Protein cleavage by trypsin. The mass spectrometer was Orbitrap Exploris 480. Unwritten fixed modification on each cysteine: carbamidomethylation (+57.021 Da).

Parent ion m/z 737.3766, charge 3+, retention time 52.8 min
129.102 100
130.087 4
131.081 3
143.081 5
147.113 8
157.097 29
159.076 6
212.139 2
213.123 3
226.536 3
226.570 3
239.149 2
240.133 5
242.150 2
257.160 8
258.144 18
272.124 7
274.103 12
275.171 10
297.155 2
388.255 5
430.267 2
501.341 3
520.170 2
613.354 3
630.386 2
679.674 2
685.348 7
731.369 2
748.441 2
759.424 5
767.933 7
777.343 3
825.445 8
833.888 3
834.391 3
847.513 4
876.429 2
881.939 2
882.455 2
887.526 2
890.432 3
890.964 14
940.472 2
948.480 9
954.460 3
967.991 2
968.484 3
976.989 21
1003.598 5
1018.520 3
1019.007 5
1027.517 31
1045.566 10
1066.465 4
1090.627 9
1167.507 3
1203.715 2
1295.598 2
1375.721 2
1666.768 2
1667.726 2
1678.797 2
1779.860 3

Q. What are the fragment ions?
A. 129.10 = a2, 130.09 = y1-NH3, 131.08 = internal TG-CO, 147.11 = y1, 157.10 = b2, 159.08 = internal TG, 240.13 = b3-H2O, 242.15 = internal IQ, 257.16 = y2-H2O, 258.14 = b3, 274.10 = internal TGD, 275.17 = y2, 297.16 = b4-H2O, 388.26 = y3, 501.34 = y4, 613.35 = y5-NH3, 630.39 = y5, 685.35 = y17 3+, 731.37 = precursor-H2O 3+, 759.42 = y6, 767.93 = y12 2+, 825.45 = y13 2+, 882.46 = y14-NH3 2+, 887.53 = y7, 890.96 = y14 2+, 948.48 = y15 2+, 967.99 = y16-H2O 2+, 968.48 = b17 2+, 976.99 = y16 2+, 1018.52 = y17-H2O 2+, 1019.01 = y17-NH3 2+, 1027.52 = y17 2+

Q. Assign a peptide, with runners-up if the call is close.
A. GVTGDMDYNRLTKEELIQK
Confidence in the match: 99%